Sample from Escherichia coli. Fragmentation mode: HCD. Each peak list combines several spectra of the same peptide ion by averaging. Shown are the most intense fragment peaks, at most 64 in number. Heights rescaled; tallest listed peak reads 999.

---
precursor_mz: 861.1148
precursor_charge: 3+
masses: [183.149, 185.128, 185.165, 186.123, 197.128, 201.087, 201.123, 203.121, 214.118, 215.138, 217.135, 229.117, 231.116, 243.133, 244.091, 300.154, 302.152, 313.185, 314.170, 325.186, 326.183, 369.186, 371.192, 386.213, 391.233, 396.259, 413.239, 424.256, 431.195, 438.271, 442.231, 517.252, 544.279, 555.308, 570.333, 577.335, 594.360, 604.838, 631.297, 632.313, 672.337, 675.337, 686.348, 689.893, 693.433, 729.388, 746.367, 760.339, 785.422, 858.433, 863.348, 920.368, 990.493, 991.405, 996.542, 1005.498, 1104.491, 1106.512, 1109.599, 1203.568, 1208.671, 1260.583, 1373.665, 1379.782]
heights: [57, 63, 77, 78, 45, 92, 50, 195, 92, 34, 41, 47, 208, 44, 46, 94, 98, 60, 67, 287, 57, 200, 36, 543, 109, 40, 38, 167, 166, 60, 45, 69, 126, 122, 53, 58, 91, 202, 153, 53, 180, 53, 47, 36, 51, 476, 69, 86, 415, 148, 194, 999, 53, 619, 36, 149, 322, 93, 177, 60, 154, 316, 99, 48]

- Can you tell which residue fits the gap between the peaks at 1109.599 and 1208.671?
  The distance between the peaks is 99.072, which fits the residue mass of valine (V), 99.068.

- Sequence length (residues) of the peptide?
  25 residues long.

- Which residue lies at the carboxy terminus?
  Arginine (R)

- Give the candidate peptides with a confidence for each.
  MVAELQLPINVIGVLAGCENMPGGR (99%)

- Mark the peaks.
  386.21,y4
517.25,y5
631.30,y6
760.34,y7
863.35,y8
920.37,y9
991.41,y10
1104.49,y11
1203.57,y12
1260.58,y13
1373.67,y14
231.12,b2
302.15,b3
431.20,b4
544.28,b5
672.34,b6
785.42,b7
1109.60,b10
1208.67,b11
369.19,y4-NH3
203.12,a2
185.13,internal LA
186.12,internal NV-CO
201.09,internal AE
214.12,internal NV
215.14,internal EL-CO
243.13,internal EL
244.09,internal EN
300.15,internal VAE
314.17,internal AEL
325.19,internal PIN
371.19,internal ELQ
413.24,internal VAEL
424.26,internal PINV
438.27,internal LPIN
442.23,internal AELQ
594.36,internal PINVIG

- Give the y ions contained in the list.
  y4, y5, y6, y7, y8, y9, y10, y11, y12, y13 and y14.

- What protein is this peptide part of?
  Cytosol aminopeptidase (pepA, P68767), residues 306 to 330.

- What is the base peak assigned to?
  The ion at m/z 920.368 is y9, corresponding to the last 9 residues (GCENMPGGR), charge 1+.